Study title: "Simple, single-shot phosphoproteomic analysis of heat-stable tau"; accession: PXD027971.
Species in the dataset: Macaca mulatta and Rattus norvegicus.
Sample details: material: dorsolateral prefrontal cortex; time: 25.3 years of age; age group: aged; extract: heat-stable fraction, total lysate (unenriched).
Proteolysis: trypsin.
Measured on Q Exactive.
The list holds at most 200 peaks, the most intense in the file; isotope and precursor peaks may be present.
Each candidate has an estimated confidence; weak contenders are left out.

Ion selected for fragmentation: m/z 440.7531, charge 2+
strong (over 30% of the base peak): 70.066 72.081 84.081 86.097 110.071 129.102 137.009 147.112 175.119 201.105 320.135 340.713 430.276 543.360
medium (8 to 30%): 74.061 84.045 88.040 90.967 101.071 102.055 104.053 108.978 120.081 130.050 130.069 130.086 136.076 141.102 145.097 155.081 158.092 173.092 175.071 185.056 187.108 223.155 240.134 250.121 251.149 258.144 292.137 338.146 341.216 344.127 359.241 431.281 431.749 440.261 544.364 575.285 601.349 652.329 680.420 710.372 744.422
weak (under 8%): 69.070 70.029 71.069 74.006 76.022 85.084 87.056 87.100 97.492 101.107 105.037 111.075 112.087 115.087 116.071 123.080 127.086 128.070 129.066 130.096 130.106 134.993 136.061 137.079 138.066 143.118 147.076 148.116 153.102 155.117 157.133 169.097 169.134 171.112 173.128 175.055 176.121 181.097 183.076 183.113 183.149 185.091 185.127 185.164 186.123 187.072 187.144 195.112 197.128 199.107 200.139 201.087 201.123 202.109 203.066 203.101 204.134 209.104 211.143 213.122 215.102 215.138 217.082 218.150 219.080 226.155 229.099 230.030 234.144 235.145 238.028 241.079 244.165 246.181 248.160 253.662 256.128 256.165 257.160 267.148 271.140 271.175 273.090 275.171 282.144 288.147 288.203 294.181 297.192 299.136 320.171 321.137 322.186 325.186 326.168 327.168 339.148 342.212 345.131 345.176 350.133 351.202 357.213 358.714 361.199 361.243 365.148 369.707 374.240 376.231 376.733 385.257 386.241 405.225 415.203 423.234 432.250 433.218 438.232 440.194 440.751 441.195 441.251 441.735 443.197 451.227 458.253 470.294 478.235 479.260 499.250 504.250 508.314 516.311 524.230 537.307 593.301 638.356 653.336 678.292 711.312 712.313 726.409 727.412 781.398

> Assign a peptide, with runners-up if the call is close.
  EAHLAALR (secure, 99%)

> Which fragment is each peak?
imm. E-H2O: 84.045
imm. L/I: 86.097
imm. L/I M+1: 87.100
a1: 102.055
imm. H: 110.071
imm. H M+1: 111.075
imm. R-NH3: 112.087
y1-NH3: 158.092
a2: 173.092
y1: 175.119
y1 M+1: 176.121
b2-H2O: 183.076
b2: 201.087
LAA internal: 256.165
y2-NH3: 271.175
b6-H2O++: 288.147
y2: 288.203
b3-H2O: 320.135
b3-H2O M+1: 321.137
AHL internal: 322.186
b3: 338.146
b3 M+1: 339.148
y6++: 340.713
y6++ M+1: 341.216
y3-NH3: 342.212
y3: 359.241
y7++: 376.231
y7++ M+1: 376.733
a4: 423.234
y4: 430.276
y4 M+1: 431.281
prec-H2O++: 431.749
prec-H2O++ M+1: 432.250
b4-H2O: 433.218
prec++: 440.751
b4: 451.227
y5: 543.360
y5 M+1: 544.364
b6: 593.301
y6: 680.420